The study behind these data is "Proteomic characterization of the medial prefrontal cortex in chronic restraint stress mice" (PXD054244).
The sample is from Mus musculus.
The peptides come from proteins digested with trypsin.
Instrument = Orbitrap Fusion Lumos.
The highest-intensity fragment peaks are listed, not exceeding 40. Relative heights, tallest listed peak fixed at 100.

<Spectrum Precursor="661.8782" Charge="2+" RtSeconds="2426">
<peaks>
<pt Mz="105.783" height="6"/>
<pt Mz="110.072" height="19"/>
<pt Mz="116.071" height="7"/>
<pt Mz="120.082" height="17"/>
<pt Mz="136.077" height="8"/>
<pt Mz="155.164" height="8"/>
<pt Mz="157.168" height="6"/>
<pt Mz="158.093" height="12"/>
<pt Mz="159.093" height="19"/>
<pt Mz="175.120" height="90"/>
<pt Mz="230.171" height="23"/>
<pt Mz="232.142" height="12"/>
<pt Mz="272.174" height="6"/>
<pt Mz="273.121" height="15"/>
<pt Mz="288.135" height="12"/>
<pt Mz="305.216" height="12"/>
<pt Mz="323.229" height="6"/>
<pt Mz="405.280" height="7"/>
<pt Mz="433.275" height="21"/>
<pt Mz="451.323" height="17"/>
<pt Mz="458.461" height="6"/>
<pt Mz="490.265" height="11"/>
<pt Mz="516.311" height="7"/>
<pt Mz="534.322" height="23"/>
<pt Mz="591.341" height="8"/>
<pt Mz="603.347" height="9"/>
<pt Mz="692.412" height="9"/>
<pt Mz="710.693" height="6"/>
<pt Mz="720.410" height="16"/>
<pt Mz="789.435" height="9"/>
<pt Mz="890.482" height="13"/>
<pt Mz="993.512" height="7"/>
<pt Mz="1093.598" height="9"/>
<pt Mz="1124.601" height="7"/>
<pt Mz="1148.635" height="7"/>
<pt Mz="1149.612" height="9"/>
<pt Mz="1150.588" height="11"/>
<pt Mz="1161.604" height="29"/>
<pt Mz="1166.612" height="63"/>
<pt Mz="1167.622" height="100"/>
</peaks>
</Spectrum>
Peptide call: (+304.21)-QTWISLDR
Match probability: 0.98
Close rivals: none found
Elemental formula: C53[13C]7H96N14[15N]2O17; Theoretical neutral mass: 1321.7315 Da; Bonds covered: 5 of 7; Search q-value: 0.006; Neutral mass: 1321.742 Da
Fragment assignments: 175.120 = y1, 490.265 = y4, 603.347 = y5, 789.435 = y6, 890.482 = y7, 433.275 = b1, 534.322 = b2, 720.410 = b3, 1148.635 = b7, 158.093 = y1-NH3, 273.121 = y2-NH3, 516.311 = b2-H2O, 405.280 = a1, 692.412 = a3, 159.093 = imm(W), 305.216 = tag ion